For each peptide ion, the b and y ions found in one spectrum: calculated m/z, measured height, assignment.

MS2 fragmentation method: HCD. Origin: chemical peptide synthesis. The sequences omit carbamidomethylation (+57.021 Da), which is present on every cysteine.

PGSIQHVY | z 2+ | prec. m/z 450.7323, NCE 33
155.081 340 b2
182.081 749 y1
242.114 270 b3
281.150 280 y2
310.661 999 b6(2+)
355.198 110 b4
360.195 140 b7(2+)
418.208 519 y3
483.256 569 b5
546.267 90 y4
620.315 909 b6
719.383 40 b7
746.383 120 y6
803.405 350 y7

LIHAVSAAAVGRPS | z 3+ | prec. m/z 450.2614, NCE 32
106.050 80 y1
203.103 300 y2
258.150 60 y5(2+)
329.188 20 y7(2+)
359.204 20 y3
364.234 140 b3
416.225 999 y4
435.271 170 b4
515.294 559 y5
534.340 130 b5
586.331 430 y6
621.372 70 b6
622.367 30 b13(2+)
657.368 140 y7
692.409 150 b7
728.405 10 y8
763.446 160 b8
834.483 60 b9

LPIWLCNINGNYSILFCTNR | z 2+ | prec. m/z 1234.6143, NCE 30
175.119 100 y1
211.144 699 b2
324.228 300 b3
390.210 110 y3
510.307 999 b4
550.240 709 y4
623.392 260 b5
697.309 619 y5
783.422 220 b6
810.393 829 y6
897.465 320 b7
923.477 260 y7
1010.509 490 y8
1173.572 280 y9
1287.615 100 y10
1344.636 390 y11
1458.679 839 y12
1571.763 110 y13
1685.806 110 y14
1845.837 120 y15

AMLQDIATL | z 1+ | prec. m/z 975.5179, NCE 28
203.085 260 b2
233.150 50 y2
304.187 20 y3
316.169 310 b3
417.271 20 y4
444.228 160 b4
532.298 10 y5
559.254 999 b5
660.356 60 y6
672.339 480 b6
743.376 260 b7
844.423 150 b8

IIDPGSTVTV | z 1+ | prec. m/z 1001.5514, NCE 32
219.134 110 y2
227.175 40 b2
342.202 190 b3
496.277 120 b5
583.309 120 b6
660.356 999 y7
684.356 240 b7
775.383 90 y8
783.425 210 b8
884.472 80 b9

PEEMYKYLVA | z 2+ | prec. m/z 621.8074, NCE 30
189.123 539 y2
227.103 999 b2
302.207 30 y3
356.145 699 b3
389.676 30 b6(2+)
471.207 310 b7(2+)
487.186 370 b4
527.749 410 b8(2+)
577.284 140 b9(2+)
593.366 130 y5
650.249 380 b5
756.429 120 y6
778.344 270 b6
887.470 100 y7
941.407 240 b7
1016.512 160 y8
1054.491 350 b8
1145.555 80 y9
1153.560 30 b9

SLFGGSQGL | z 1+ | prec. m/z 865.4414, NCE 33
132.102 392 y1
189.123 126 y2
201.123 999 b2
317.182 822 y3
348.192 316 b3
404.214 266 y4
405.213 278 b4
461.235 101 y5
462.235 329 b5
518.257 468 y6
549.267 266 b6
665.325 847 y7
677.325 202 b7
734.347 228 b8